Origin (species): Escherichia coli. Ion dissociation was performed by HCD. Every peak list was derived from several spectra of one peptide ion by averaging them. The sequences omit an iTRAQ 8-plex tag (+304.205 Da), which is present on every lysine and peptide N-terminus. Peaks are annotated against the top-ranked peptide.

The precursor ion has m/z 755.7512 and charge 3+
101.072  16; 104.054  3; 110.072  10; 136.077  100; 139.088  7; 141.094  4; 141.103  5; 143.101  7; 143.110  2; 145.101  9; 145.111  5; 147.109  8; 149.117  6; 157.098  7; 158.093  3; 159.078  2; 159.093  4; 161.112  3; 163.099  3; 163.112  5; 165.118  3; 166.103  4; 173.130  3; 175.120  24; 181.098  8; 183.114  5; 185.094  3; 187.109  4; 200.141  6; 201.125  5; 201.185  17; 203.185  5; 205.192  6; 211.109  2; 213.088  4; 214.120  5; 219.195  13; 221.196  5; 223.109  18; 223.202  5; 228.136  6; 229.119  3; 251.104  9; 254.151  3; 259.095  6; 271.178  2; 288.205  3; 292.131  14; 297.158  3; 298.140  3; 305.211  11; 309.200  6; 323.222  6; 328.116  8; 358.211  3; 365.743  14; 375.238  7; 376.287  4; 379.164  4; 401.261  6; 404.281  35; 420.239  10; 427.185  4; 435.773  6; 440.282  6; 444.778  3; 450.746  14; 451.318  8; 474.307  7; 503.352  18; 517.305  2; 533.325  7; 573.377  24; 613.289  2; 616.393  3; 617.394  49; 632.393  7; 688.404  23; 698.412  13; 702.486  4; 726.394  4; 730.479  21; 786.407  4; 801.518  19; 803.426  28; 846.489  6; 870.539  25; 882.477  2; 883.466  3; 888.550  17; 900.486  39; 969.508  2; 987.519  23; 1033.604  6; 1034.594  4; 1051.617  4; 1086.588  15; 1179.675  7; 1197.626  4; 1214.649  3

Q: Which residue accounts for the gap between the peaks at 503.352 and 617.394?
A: Observed difference: 114.042. Matching residue: asparagine (N). Residue mass: 114.043.

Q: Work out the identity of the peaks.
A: 175.120 is y1 | 288.205 is y2 | 375.238 is y3 | 474.307 is y4 | 573.377 is y5 | 688.404 is y6 | 803.426 is y7 | 900.486 is y8 | 450.746 is y8(2+) | 987.519 is y9 | 1086.588 is y10 | 1214.649 is y11 | 404.281 is b1 | 503.352 is b2 | 617.394 is b3 | 730.479 is b4 | 801.518 is b5 | 888.550 is b6 | 1051.617 is b7 | 1179.675 is b8 | 158.093 is y1-NH3 | 271.178 is y2-NH3 | 358.211 is y3-NH3 | 786.407 is y7-NH3 | 882.477 is y8-H2O | 883.466 is y8-NH3 | 969.508 is y9-H2O | 1197.626 is y11-NH3 | 870.539 is b6-H2O | 1033.604 is b7-H2O | 1034.594 is b7-NH3 | 376.287 is a1 | 702.486 is a4 | 157.098 is SP-CO internal | 159.078 is AS internal | 173.130 is SI-CO internal | 183.114 is SI-H2O internal | 185.094 is SP internal | 187.109 is VS internal | 200.141 is NI-CO internal | 201.125 is SI internal | 213.088 is PN(+0.98) internal | 214.120 is VN internal | 223.109 is SY-CO internal | 228.136 is NI internal | 251.104 is SY internal | 292.131 is YQ internal | 328.116 is PN(+0.98)D internal | 379.164 is SYQ internal | 427.185 is PN(+0.98)DV internal | 613.289 is PN(+0.98)DVVS internal | 101.072 is imm Q | 136.077 is imm Y | 305.211 is cleaved tag

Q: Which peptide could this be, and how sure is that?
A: VVNIASYQVSPN(+0.98)DVVSIR
Conf.: near certain, 99%

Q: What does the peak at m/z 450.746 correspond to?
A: m/z 450.746: y8(2+), the last 8 residues (PNDVVSIR), charge 2+.

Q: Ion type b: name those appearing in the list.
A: b1, b2, b3, b4, b5, b6, b7 and b8.

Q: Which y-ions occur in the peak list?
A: y1, y2, y3, y4, y5, y6, y7, y8, y9, y10 and y11.